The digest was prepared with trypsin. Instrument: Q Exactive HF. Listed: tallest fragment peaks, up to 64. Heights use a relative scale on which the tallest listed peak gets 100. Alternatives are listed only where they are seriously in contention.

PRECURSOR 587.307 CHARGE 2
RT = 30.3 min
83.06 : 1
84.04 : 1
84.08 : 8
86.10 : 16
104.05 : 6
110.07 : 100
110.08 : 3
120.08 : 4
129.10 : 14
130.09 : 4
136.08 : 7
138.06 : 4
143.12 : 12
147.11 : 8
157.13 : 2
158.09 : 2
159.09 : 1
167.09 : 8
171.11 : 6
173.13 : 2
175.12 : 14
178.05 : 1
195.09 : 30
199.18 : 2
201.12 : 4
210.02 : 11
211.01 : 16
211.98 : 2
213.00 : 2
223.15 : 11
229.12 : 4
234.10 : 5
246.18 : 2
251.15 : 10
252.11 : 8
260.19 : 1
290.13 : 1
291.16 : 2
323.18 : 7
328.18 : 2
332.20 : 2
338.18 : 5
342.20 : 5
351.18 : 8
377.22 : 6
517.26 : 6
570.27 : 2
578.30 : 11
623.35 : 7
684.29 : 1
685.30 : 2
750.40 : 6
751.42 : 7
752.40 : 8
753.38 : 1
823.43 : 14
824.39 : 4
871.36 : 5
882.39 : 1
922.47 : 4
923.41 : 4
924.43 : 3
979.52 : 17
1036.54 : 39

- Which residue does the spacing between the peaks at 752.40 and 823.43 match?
  Observed difference: 71.03. Matching residue: alanine (A). Residue mass: 71.04.

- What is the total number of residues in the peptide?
  11 amino acid residues.

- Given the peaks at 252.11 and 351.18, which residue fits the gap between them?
  gap=99.07; residue=valine (V); residue mass=99.07

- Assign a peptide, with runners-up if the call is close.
  HGGVAETFTVR
Conf.: secure, 99%

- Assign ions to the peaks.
  175.12 is y1 +R | 623.35 is y5 | 752.40 is y6 +E | 823.43 is y7 +A | 979.52 is y9 +GV | 1036.54 is y10 +G | 195.09 is b2 +HG | 252.11 is b3 +G | 351.18 is b4 +V | 158.09 is y1-NH3 | 234.10 is b3-H2O | 167.09 is a2 | 323.18 is a4 | 578.30 is p-H2O++ | 143.12 is VA-CO internal | 171.11 is VA internal | 173.13 is TV-CO internal | 201.12 is TV internal | 84.04 is imm. E-H2O | 110.07 is imm. H | 120.08 is imm. F